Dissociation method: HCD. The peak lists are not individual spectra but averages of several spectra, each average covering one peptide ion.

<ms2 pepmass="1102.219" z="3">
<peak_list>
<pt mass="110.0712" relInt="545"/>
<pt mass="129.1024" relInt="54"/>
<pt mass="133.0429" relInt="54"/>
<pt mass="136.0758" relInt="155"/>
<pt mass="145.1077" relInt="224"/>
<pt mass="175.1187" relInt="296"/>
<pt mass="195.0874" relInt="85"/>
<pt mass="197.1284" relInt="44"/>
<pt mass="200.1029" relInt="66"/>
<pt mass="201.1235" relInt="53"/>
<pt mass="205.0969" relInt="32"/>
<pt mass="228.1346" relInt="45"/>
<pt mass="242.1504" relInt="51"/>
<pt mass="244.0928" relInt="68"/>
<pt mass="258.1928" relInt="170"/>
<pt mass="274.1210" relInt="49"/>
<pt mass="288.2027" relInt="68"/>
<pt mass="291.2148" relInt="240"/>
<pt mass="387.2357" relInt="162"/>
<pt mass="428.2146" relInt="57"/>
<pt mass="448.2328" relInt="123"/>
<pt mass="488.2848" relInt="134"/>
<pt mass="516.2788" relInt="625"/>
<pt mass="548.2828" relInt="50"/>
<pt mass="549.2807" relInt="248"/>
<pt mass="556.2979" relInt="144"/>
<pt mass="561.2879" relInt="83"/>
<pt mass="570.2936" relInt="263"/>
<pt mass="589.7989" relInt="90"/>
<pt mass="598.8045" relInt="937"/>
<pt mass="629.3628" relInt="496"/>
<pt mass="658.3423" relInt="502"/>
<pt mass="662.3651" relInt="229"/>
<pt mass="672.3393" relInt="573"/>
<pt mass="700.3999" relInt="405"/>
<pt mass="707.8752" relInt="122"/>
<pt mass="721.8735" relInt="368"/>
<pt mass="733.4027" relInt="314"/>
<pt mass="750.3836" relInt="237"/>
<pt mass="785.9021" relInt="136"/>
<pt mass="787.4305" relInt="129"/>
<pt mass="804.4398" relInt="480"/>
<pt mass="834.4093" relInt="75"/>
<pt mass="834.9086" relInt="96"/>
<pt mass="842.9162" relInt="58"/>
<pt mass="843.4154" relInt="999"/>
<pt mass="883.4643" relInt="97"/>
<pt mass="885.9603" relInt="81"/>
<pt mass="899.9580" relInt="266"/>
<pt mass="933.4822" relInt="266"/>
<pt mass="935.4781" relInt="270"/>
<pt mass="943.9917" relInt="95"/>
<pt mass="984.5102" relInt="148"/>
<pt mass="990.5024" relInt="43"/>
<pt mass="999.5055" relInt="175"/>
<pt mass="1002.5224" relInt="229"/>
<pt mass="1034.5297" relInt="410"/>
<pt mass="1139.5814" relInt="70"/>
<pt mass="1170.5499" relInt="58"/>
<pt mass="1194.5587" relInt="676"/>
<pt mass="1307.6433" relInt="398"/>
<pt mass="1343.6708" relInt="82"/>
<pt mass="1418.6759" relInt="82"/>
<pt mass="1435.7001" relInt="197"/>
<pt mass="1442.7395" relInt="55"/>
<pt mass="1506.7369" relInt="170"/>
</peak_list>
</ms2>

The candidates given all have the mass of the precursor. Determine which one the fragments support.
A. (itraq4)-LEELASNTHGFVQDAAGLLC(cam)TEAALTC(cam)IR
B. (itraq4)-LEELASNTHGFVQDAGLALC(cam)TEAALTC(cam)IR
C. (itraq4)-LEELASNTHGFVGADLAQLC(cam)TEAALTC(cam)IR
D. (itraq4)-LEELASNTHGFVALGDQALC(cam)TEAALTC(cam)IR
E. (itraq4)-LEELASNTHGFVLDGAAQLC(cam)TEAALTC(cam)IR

C, which is (itraq4)-LEELASNTHGFVGADLAQLC(cam)TEAALTC(cam)IR. For the b and y ions, the match counts are 28 for A, 28 for B, 33 for C, 28 for D and 30 for E.

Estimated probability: 0.99
What each peak is:
ion	m/z
imm(H)	110.0712
imm(C(cam))	133.0429
intact tag	145.1077
y1	175.1187
internal HG	195.0874
internal AQ	200.1029
internal GF	205.0969
internal VGA	228.1346
internal QL	242.1504
internal GAD	244.0928
b1	258.1928
internal LC(cam)	274.1210
y2	288.2027
b2	387.2357
internal DLAQ	428.2146
y3	448.2328
a3	488.2848
b3	516.2788
y4	549.2807
b9-18^2	561.2879
b9^2	570.2936
b10-18^2	589.7989
b10^2	598.8045
b4	629.3628
y5	662.3651
b11^2	672.3393
b5	700.3999
b12^2	721.8735
y6	733.4027
b13^2	750.3836
b14^2	785.9021
b6	787.4305
y7	804.4398
b15-18^2	834.4093
b15-17^2	834.9086
b15^2	843.4154
b7-18	883.4643
b16^2	899.9580
y8	933.4822
b17^2	935.4781
b8-18	984.5102
b18-18^2	990.5024
b18^2	999.5055
b8	1002.5224
y9	1034.5297
b9	1139.5814
y10	1194.5587
y11	1307.6433
b11	1343.6708
y12-17	1418.6759
y12	1435.7001
b12	1442.7395
y13	1506.7369